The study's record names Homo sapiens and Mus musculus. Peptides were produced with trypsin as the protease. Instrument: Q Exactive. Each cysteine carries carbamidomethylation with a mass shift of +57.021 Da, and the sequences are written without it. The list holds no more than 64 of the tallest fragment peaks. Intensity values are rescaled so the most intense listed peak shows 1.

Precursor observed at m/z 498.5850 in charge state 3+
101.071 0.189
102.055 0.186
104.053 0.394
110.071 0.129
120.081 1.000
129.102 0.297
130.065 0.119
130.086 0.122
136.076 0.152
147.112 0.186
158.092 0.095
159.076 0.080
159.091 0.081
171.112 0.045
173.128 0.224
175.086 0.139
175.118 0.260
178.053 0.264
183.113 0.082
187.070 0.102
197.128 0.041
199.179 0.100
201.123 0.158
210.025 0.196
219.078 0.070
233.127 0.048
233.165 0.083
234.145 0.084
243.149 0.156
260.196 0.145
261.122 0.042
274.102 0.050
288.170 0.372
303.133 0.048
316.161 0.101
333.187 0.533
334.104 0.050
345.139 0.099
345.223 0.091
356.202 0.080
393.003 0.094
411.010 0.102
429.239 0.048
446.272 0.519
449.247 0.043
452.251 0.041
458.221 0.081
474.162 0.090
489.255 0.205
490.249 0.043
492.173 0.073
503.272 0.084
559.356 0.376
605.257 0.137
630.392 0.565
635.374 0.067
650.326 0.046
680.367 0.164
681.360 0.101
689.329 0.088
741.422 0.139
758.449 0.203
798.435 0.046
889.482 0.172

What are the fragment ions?
m/z 630.39: y6
m/z 333.19: y3
m/z 446.27: y4
m/z 104.05: M immonium
m/z 559.36: y5
m/z 175.12: y1
m/z 173.13: a2
m/z 758.45: y7
m/z 101.07: Q immonium
m/z 889.48: y8
m/z 201.12: b2
m/z 741.42: y7-NH3
m/z 605.26: b6
m/z 316.16: y3-NH3
m/z 345.14: internal SADA
m/z 158.09: y1-NH3
m/z 183.11: b2-H2O
m/z 458.22: b5
m/z 334.10: internal DAM[+15.9949]
m/z 274.10: internal SAD
m/z 429.24: y4-NH3

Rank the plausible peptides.
  ISADAM[+15.9949]MQALLGTR [very strong, 99%]

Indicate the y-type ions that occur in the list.
y1, y3, y4, y5, y6, y7 and y8.